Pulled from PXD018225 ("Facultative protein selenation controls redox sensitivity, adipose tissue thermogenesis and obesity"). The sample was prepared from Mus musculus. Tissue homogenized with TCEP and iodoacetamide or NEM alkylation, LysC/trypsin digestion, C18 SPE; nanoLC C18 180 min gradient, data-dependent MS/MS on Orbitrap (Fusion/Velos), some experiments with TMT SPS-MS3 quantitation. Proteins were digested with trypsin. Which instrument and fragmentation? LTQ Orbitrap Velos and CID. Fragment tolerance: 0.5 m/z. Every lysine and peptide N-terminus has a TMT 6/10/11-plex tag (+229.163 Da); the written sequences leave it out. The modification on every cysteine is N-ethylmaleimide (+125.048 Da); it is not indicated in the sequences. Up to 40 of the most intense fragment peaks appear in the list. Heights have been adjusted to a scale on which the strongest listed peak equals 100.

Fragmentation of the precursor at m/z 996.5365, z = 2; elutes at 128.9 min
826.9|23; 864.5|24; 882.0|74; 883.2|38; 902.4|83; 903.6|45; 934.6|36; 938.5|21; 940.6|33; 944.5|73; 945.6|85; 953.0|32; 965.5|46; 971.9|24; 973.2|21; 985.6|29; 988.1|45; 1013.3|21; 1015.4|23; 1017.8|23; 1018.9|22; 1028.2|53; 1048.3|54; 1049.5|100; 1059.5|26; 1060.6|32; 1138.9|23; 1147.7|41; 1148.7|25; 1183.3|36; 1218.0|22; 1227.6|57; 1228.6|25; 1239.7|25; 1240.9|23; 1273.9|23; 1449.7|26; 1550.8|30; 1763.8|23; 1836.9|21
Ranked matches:
1. GGVTFLEDVLNEVQSR [60%]
Neutral mass: 1991.058 Da
Assignments:
| m/z | ion |
|---|---|
| 944.5 | y8 |
| 1048.3 | b8 |
| 1059.5 | y9 |
| 1147.7 | b9 |
| 1148.7 | b9 isotope |